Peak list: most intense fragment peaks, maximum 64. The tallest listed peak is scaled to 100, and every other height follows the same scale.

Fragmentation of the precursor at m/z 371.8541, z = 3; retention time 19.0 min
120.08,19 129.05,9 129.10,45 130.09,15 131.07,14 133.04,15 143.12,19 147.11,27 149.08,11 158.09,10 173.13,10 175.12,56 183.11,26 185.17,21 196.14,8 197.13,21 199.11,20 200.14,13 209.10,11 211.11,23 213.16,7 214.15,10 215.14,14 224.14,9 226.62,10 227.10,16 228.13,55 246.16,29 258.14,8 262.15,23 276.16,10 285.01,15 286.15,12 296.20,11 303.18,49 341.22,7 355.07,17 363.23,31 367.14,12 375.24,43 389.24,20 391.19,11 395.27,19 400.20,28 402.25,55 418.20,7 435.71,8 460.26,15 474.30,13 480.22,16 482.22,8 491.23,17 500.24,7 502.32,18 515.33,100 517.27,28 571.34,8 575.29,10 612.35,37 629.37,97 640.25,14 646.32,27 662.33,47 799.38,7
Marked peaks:
ion	m/z
immonium C(cam)	133.04
y(1)-17	158.09
y(1)	175.12
y(2)	262.15
b(4)	367.14
y(3)	375.24
y(4)	474.30
b(5)	480.22
b(6)	640.25
ID: DGHGIC(cam)VISR
Reliability: 90%
Other contenders: -
Monoisotopic mass: 1112.5397 Da
Error: +0.7 ppm
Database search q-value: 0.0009
Measured neutral mass: 1112.540 Da

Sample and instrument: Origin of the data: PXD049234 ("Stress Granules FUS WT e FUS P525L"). Biological source: Homo sapiens. Experimental condition: material: stress granule immunoprecipitate; genotype: FUS wild type; treatment: anti-GFP pull-down (GFP-G3BP1); stress: sodium arsenite 0.5 mM. Protease used: trypsin. How were the spectra acquired? On Orbitrap Exploris 480, using HCD.